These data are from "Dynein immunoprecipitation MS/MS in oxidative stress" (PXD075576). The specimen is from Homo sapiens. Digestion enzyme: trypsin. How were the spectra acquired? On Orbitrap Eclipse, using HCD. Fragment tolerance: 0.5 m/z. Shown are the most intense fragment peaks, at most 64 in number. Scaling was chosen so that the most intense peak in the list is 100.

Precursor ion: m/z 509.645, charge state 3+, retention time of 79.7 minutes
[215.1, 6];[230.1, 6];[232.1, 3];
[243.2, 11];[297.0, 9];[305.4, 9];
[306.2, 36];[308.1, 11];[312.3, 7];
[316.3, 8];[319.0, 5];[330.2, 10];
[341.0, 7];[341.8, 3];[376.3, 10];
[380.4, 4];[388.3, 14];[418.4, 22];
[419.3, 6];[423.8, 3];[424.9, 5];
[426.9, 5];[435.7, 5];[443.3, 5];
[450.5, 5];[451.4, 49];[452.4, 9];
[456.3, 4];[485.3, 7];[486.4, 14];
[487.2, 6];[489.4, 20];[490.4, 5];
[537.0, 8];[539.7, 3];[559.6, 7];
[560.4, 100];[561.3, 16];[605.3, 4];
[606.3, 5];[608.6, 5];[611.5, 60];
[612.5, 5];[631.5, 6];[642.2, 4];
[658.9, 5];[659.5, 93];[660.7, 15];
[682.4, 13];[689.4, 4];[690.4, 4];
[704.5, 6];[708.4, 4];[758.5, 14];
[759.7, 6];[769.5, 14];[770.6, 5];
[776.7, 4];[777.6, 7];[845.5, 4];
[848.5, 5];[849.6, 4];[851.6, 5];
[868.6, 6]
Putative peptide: (+304.21)-LAAVVSAC(+57.02)K(+304.21)
Posterior probability: 99%
Elemental formula: C55[13C]14H121N13[15N]4O18S; Calculated mass: 1525.9147 Da; From protein: DNA-dependent protein kinase catalytic subunit (PRKDC, P78527); Residues: 1448-1456; Measured neutral mass: 1525.913 Da; Order taken from the database: none
Identified fragments: 306.2 (y2++), 330.2 (b4++), 376.3 (y4-H2O++), 418.4 (b1+), 419.3 (b1+ 13C), 451.4 (y1+), 452.4 (y1+ 13C), 489.4 (b2+), 490.4 (b2+ 13C), 560.4 (b3+), 561.3 (b3+ 13C), 611.5 (y2+), 612.5 (y2+ 13C), 659.5 (b4+), 660.7 (b4+ 13C), 682.4 (y3+), 758.5 (b5+), 759.7 (b5+ 13C), 769.5 (y4+), 770.6 (y4+ 13C), 845.5 (b6+), 868.6 (y5+)